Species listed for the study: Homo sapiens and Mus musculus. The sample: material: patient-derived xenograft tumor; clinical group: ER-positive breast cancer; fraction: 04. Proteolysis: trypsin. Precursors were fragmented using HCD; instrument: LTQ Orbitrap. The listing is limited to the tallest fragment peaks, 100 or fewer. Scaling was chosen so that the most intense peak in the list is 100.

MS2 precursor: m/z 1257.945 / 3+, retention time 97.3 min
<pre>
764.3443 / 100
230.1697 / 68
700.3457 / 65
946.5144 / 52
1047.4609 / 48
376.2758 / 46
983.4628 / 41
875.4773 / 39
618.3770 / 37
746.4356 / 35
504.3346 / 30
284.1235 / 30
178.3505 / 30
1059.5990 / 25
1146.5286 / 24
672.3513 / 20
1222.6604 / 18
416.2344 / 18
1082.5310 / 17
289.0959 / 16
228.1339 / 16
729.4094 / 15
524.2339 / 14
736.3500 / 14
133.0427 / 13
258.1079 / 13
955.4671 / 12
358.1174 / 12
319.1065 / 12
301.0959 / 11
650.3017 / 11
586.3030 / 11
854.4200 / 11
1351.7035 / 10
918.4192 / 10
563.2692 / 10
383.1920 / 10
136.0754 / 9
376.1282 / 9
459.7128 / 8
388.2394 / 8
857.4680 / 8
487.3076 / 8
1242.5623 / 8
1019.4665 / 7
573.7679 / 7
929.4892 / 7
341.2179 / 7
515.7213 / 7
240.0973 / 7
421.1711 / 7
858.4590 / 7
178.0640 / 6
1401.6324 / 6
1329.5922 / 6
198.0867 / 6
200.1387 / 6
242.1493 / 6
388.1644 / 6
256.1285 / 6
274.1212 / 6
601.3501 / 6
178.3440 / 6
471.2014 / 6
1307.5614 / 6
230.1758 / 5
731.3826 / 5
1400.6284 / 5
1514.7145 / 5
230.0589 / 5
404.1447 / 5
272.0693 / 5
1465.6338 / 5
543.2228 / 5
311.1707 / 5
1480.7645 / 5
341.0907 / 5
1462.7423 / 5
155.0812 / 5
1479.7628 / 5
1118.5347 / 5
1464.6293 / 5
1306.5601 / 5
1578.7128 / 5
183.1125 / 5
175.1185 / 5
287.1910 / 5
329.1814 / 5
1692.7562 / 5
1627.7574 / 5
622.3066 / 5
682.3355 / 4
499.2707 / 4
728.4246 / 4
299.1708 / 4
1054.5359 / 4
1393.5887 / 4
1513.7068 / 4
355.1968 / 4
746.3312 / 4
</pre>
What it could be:
* (tmt)-GEM(ox)SNPGEVC(cam)SALNLC(cam)QSLQEYLAEQNQK(tmt) (prob. 0.90)
Monoisotopic mass: 3770.7956 Da; Cleavages seen: 21 of 28; Organism: Mus musculus; Precursor neutral mass: 3770.813 Da; Order not fixed by the main ion series: P6-G7, L13-L19
Ions assigned: Imm-C(cam) = 133.0427, Imm-Y = 136.0754, int(PG) = 155.0812, int(LN-CO) = 200.1387, int(LN) = 228.1339, whole tag = 230.1697, int(QE-H2O) = 240.0973, int(LQ) = 242.1493, int(QE) = 258.1079, int(LC(cam)) = 274.1212, int(PGE) = 284.1235, b1 = 287.1910, int(C(cam)Q) = 289.0959, int(ALN) = 299.1708, int(C(cam)SA-H2O) = 301.0959, int(QSL-H2O) = 311.1707, int(C(cam)SA) = 319.1065, int(QSL) = 329.1814, int(LNL) = 341.2179, int(C(cam)QS-H2O) = 358.1174, int(C(cam)QS) = 376.1282, y1 = 376.2758, int(PGEV) = 383.1920, int(NLC(cam)) = 388.1644, a2 = 388.2394, b2 = 416.2344, int(QEY) = 421.1711, y2-NH3 = 487.3076, b3-CH4SO = 499.2707, y2 = 504.3346, int(PGEVC(cam)) = 543.2228, b3 = 563.2692, b4-CH4SO = 586.3030, y3-NH3 = 601.3501, y3 = 618.3770, a4 = 622.3066, b4 = 650.3017, b5-CH4SO = 700.3457, y4-H2O = 728.4246, y4-NH3 = 729.4094, y10-H2O(2+) = 731.3826, a5 = 736.3500, b5-H2O = 746.3312, y4 = 746.4356, b5 = 764.3443, b7-CH4SO = 854.4200, y5-H2O = 857.4680, y5-NH3 = 858.4590, y5 = 875.4773, b7 = 918.4192, y6-NH3 = 929.4892, y6 = 946.5144, b8-CH4SO = 983.4628, a8 = 1019.4665, b8 = 1047.4609, y7 = 1059.5990, b9-CH4SO = 1082.5310, a9 = 1118.5347, b9 = 1146.5286, y8 = 1222.6604, b10-CH4SO = 1242.5623, b10 = 1306.5601, b10+i = 1307.5614, b11-CH4SO = 1329.5922, y9 = 1351.7035, b11 = 1393.5887, b12-CH4SO = 1400.6284, b12-CH4SO+i = 1401.6324, y10-NH3 = 1462.7423, b12 = 1464.6293, b12+i = 1465.6338, y10 = 1479.7628, y10+i = 1480.7645, b13-CH4SO = 1513.7068, b13-CH4SO+i = 1514.7145, b14-CH4SO = 1627.7574